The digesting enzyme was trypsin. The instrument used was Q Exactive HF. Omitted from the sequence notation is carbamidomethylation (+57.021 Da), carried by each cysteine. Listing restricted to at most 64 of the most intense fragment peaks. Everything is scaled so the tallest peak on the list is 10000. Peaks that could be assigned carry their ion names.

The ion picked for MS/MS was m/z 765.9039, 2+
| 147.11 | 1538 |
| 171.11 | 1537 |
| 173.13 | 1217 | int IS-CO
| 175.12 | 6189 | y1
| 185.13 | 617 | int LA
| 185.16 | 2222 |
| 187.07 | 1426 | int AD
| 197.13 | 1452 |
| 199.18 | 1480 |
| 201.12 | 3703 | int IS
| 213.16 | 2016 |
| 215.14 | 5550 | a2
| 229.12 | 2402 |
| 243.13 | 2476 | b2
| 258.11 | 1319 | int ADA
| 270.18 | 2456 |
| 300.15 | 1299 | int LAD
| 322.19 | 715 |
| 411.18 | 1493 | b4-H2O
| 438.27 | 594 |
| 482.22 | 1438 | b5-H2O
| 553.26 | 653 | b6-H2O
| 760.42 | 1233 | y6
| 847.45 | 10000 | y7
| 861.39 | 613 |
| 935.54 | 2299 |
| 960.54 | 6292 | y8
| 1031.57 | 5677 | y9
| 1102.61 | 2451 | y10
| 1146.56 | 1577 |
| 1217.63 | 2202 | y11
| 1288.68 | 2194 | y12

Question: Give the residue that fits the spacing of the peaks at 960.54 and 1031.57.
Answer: The gap is 71.03, which matches alanine (A), residue mass 71.04.

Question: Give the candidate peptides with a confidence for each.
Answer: ELADAAISTIEIER, probability 99%

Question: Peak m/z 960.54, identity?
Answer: Ion: y8. m/z: 960.54. Corresponds to the last 8 residues (ISTIEIER), charge 1+.